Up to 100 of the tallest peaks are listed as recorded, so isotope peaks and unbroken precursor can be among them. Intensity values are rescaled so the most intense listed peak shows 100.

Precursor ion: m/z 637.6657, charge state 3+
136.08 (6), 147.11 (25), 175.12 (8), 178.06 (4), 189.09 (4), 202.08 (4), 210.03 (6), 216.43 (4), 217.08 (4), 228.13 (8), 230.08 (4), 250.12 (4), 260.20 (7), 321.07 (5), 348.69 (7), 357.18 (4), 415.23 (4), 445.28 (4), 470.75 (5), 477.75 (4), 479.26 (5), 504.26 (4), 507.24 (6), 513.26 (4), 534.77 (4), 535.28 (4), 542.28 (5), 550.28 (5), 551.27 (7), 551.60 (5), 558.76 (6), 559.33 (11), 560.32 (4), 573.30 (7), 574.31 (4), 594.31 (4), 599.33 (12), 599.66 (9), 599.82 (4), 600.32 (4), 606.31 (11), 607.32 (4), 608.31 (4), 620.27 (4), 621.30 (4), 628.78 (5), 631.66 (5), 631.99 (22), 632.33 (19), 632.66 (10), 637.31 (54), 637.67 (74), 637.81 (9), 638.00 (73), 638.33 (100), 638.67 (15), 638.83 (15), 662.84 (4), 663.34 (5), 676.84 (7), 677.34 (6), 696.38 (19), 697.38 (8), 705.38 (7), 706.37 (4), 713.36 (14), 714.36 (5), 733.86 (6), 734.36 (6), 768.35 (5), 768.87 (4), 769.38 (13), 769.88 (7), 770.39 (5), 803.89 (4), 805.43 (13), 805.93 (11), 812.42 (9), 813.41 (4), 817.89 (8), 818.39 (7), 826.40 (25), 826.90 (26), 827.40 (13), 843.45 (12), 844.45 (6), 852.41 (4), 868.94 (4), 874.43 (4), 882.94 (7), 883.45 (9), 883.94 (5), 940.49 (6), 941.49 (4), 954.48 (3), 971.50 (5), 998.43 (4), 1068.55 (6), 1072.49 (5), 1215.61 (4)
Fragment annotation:
* 147.11 = y1
* 189.09 = a2
* 217.08 = b2
* 228.13 = internal VQ
* 260.20 = y2
* 348.69 = y6++
* 357.18 = b6++
* 445.28 = y4
* 470.75 = b8++
* 477.75 = y8-NH3++
* 534.77 = b9++
* 535.28 = b9++ iso1
* 559.33 = y5
* 599.33 = y15+++
* 599.66 = y15+++ iso1
* 599.82 = y10++
* 600.32 = y10++ iso1
* 631.66 = parent-H2O+++
* 631.99 = parent-NH3+++
* 632.33 = parent-NH3+++ iso1
* 632.66 = parent-NH3+++ iso2
* 637.67 = parent+++
* 638.00 = parent+++ iso1
* 638.33 = parent+++ iso2
* 638.67 = parent+++ iso3
* 676.84 = b11++
* 677.34 = b11++ iso1
* 696.38 = y6
* 697.38 = y6 iso1
* 713.36 = b6
* 714.36 = b6 iso1
* 733.86 = b12++
* 734.36 = b12++ iso1
* 769.38 = b13++
* 769.88 = b13++ iso1
* 770.39 = b13++ iso2
* 812.42 = b7
* 817.89 = b14-NH3++
* 818.39 = b14-NH3++ iso1
* 826.40 = b14++
* 826.90 = b14++ iso1
* 827.40 = b14++ iso2
* 843.45 = y7
* 844.45 = y7 iso1
* 874.43 = b15-NH3++
* 882.94 = b15++
* 883.45 = b15++ iso1
* 883.94 = b15++ iso2
* 940.49 = b8
* 941.49 = b8 iso1
* 954.48 = y8-NH3
* 971.50 = y8
* 1068.55 = b9
* 1215.61 = b10
Best candidate: DTKRPDVQQFHNANIK, probability 99%
Modified residues: none; Calculated monoisotopic mass: 1909.9759 Da; Error: -0.3 ppm; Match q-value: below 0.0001; Protein: Ribosomal protein L18 (Esi_0321_0011, D8LL36); Taxon: Ectocarpus siliculosus; Observed mass: 1909.975 Da; Residues whose order the peaks leave open: K3-D6

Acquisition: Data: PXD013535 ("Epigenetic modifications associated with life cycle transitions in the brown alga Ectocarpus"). Sample species: Ectocarpus siliculosus. Sample conditions: strain: Ec32; material: histones from isolated nuclei; extract: acid-extracted histones, SDS-PAGE gel band, protease digest. Digest: trypsin. Fragmentation by HCD; spectra measured on Q Exactive HF-X.